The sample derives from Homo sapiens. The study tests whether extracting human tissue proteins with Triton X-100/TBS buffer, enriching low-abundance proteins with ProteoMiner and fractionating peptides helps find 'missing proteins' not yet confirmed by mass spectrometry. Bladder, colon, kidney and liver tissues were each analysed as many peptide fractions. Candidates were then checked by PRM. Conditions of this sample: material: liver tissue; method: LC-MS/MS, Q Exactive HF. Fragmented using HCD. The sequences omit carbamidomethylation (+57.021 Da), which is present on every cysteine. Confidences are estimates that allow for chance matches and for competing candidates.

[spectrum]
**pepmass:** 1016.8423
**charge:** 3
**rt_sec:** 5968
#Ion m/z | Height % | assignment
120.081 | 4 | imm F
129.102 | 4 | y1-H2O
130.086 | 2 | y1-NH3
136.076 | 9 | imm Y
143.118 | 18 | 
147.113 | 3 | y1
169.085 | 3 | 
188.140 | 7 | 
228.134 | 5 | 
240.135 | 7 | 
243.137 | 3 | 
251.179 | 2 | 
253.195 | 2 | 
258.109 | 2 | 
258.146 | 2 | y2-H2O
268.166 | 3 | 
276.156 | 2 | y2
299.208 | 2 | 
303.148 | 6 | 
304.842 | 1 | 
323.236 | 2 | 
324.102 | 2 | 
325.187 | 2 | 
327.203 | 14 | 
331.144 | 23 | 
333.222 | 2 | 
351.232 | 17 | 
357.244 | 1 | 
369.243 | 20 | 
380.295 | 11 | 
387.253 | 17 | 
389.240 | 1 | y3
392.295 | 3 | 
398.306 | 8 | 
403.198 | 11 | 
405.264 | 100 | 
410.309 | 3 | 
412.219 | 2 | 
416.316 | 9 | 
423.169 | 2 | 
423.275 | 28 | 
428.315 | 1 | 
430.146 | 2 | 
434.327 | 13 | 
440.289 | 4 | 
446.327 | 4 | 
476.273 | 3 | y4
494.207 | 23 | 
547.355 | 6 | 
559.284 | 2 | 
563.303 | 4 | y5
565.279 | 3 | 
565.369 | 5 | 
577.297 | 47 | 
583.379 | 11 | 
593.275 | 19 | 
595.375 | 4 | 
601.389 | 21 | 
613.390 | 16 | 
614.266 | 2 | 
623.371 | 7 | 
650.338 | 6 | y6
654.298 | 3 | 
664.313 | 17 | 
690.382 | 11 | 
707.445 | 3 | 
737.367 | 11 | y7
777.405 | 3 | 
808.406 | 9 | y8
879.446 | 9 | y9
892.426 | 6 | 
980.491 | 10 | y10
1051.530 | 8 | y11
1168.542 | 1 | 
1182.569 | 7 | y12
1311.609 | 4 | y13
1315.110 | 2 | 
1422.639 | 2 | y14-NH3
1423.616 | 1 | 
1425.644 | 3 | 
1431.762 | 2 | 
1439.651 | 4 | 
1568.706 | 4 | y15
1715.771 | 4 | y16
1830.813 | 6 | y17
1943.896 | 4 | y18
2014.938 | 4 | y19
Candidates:
1. IKEKLCYVALDFEQEMATAASSSSLEK	probable, 90%